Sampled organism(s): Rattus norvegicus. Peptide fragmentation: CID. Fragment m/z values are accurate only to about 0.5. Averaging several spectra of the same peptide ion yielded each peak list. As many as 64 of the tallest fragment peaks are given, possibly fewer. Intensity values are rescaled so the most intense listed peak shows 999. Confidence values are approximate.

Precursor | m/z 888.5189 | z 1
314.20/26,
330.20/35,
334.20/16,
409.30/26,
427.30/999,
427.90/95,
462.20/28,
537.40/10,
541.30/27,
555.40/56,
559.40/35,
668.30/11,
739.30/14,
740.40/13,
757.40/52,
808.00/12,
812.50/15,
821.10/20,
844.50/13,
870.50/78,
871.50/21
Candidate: YGLKPPTL 99%
Modifications: none | Monoisotopic mass: 887.5117 Da | Bonds covered: 3 of 7
Annotated peaks: 427.30 (y4) | 541.30 (b5-H2O) | 555.40 (y5) | 757.40 (b7) | 870.50 (precursor-H2O)